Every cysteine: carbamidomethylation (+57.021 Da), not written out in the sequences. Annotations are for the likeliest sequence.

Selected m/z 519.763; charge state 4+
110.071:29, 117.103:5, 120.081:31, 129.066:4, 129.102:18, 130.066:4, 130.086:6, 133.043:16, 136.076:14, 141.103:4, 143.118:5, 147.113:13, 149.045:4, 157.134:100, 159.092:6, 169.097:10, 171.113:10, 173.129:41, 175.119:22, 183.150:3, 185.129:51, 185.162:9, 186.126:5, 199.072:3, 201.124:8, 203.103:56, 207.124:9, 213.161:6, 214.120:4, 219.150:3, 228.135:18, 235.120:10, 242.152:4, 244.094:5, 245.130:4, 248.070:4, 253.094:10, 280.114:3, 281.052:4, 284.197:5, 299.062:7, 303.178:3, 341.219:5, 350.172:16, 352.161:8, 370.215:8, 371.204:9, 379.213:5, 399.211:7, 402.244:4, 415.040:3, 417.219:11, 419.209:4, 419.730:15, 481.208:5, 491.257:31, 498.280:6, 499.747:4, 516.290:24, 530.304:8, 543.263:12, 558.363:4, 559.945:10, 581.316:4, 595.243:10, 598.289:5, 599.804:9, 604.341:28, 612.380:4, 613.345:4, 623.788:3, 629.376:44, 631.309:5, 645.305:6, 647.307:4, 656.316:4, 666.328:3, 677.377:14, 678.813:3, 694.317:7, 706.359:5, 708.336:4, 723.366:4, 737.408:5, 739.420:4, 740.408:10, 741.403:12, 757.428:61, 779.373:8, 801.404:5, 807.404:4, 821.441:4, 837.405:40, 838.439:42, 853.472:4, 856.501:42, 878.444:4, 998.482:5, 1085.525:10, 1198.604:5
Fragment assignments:
immonium H: 110.071
immonium C(cam): 133.043
a2: 157.134
y1: 175.119
b2: 185.129
LGA internal: 242.152
b3: 284.197
VDH internal: 352.161
y7 2+: 371.204
y8 2+: 419.730
VDHE internal: 481.208
y5: 491.257
y9 2+: 499.747
y10 2+: 543.263
y15 3+: 559.945
y16 3+: 598.289
y11 2+: 599.804
y6: 604.341
y17 3+: 631.309
y13 2+: 706.359
y7: 741.403
b7: 779.373
b8: 878.444
y9: 998.482
y10: 1085.525
y11: 1198.604
Best match: ALVDHENVISCPHLGASTR
P(correct): 99%
Elemental formula: C87H142N28O29S
Monoisotopic mass: 2075.0218 Da
Bonds covered: 13 of 18
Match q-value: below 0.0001
Precursor neutral mass: 2075.023 Da

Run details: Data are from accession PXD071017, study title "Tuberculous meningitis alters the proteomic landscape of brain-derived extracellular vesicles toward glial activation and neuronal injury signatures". Sample: Oryctolagus cuniculus. Experimental condition: material: brain-derived extracellular vesicles. Proteins were cut into peptides with trypsin. The measurements were made on Orbitrap Exploris 240.